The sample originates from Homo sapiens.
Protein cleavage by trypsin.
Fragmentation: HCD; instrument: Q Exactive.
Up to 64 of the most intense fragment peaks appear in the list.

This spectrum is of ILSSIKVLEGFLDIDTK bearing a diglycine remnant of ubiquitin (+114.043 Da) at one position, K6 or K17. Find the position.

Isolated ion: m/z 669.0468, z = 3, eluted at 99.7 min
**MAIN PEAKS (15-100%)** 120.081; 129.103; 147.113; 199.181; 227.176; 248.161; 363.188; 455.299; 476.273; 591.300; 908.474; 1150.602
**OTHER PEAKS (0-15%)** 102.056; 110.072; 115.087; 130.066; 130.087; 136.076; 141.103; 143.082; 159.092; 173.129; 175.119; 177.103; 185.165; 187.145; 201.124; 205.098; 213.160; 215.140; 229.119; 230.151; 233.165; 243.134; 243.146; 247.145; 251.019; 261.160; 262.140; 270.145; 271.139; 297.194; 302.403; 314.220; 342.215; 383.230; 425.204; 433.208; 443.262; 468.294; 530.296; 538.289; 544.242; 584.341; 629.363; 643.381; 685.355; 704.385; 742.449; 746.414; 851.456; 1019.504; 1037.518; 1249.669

The modification is assigned to K6: ILSSIK(gg)VLEGFLDIDTK. When tested against y2 at 248.161, y8 at 908.474 and y10 at 1150.602, the placement at K6 holds and the placement at K17 does not.

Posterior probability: 0.99
Labelled peaks: a2 (199.181), b2 (227.176), y2 (248.161), immonium F (120.081), y8 (908.474), y10 (1150.602), y3 (363.188), y4 (476.273), y5 (591.300), y1-H2O (129.103), y1 (147.113), internal-IK(gg)V (455.299), internal-K(gg)V (342.215), y9 (1037.518), y6 (704.385), y11 (1249.669), internal-LE-CO (215.140), internal-LD (229.119), immonium E (102.056), b4-H2O (383.230), y1-NH3 (130.087), internal-LS (201.124), internal-SSIK(gg) (530.296), internal-VL-CO (185.165), internal-LE (243.134), internal-K(gg)VLE (584.341), internal-FL-CO (233.165), internal-GFLD (433.208), y7 (851.456), internal-GF-CO (177.103), y9-H2O (1019.504), internal-K(gg)V-CO (314.220), internal-VL (213.160), internal-LS-CO (173.129), y2-H2O (230.151), y12 2+ (746.414), internal-SIK(gg) (443.262), internal-FL (261.160), internal-GF (205.098)